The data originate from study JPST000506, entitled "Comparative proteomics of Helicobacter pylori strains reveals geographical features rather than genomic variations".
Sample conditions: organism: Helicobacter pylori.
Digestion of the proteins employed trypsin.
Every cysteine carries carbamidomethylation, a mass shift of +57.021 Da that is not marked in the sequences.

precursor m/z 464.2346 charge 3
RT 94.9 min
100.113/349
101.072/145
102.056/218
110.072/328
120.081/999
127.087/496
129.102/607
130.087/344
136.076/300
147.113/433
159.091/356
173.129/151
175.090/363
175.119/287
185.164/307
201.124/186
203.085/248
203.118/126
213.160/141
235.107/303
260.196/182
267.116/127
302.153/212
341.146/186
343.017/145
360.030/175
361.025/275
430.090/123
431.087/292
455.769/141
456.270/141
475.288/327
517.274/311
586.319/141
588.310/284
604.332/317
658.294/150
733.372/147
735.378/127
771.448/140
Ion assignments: y1 +K = 147.11, y2 +L = 260.20, y4 +SQ = 475.29, y5 +E = 604.33, y6 +E = 733.37, b2 +AM = 203.09, b3 +V = 302.15, y1-H2O = 129.10, y1-NH3 = 130.09, y5-H2O = 586.32, a2 = 175.09, imm. Q = 101.07, imm. E = 102.06
Possible peptides:
1. AMVLDQEESQLK (0.99)
Modified residues: none; Molecular formula: C58H99N15O22S; Calculated mass: 1389.6810 Da; Explained intensity: 35%; Residues the ladder does not order: A1-M2, L4-Q6, S9-Q10